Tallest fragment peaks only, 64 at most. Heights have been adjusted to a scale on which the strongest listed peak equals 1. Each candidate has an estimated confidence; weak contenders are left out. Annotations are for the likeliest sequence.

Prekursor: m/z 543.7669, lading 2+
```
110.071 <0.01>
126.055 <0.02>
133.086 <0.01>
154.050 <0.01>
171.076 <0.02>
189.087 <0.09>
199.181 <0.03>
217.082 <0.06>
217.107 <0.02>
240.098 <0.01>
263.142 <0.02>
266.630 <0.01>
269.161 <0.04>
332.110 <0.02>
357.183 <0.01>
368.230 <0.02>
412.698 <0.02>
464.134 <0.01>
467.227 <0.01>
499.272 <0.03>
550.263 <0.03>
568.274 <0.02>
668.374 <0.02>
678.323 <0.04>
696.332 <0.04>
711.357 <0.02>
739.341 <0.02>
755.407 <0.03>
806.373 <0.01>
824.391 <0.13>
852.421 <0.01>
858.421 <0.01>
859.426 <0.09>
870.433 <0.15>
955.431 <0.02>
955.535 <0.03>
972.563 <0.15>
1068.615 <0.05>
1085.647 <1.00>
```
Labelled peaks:
mz,ion
263.142,y2
467.227,b4
568.274,b5
696.332,b6
824.391,b7
412.698,b7++
955.431,b8
550.263,b5-H2O
678.323,b6-H2O
806.373,b7-H2O
110.071,imm H
Proposed peptide: HLDTTQQMI
Confidence: 99%
Not ruled out: none
Share of listed intensity explained: 15%
Bonds covered: 5 of 8
Species: Homo sapiens
Neutral mass: 1085.519 Da
Order taken from the database: H1-T4
Likely co-fragmented peptide: SEDSSNVVHL, charge 2, m/z 543.76; its peaks: b2 217.082, y2 269.161, b3 332.110, y3 368.230, y6 668.374, y7 755.407, y8 870.433

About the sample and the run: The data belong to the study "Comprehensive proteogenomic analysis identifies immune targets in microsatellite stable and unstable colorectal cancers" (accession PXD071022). Source species: Homo sapiens. Conditions of this sample: material: primary tumor tissue (colon); clinical group: colorectal adenocarcinoma; extract: HLA class I peptides (W6/32 immunoprecipitation). No protease step here; the peptides were measured undigested. The instrument was Orbitrap Ascend.